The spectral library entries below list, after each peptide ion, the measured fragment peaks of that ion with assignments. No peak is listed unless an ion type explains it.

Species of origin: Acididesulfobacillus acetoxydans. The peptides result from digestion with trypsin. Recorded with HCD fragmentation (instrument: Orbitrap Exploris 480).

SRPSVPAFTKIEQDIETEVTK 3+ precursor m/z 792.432
102.056 15 immonium E
120.082 21 immonium F
129.103 100 y1-H2O
130.087 12 y1-NH3
147.114 20 y1
248.163 15 y2
527.297 34 b5
592.845 16 b11^2
657.367 17 b12^2
695.391 17 b7
786.424 16 precursor-H2O^3
842.458 26 b8
941.487 18 b17-H2O^2
943.494 31 b9
1015.021 13 b18^2
1062.550 14 y9
1191.585 18 y10
1304.667 13 y11
How sure: 90%

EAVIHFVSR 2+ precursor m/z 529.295
110.072 27 immonium H
120.082 8 immonium F
173.092 16 a2
175.120 12 y1
183.078 9 b2-H2O
201.088 39 b2
251.152 9 internal-IH
282.146 8 b3-H2O
300.156 26 b3
323.178 48 y5^2
361.222 13 y3
379.721 22 y6^2
429.255 10 y7^2
464.774 7 y8^2
508.289 52 y4
520.290 38 precursor-H2O^2
645.350 100 y5
758.435 51 y6
857.502 15 y7
How sure: 99%

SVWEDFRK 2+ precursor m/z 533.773
129.103 22 y1-H2O
147.115 8 y1
159.094 54 immonium W
159.115 100 a2
187.108 18 b2
432.208 33 y6-NH3^2
440.722 50 y6^2
450.285 35 y3
548.290 8 y4-NH3
565.312 28 y4
694.356 52 y5
880.437 99 y6
How sure: 99%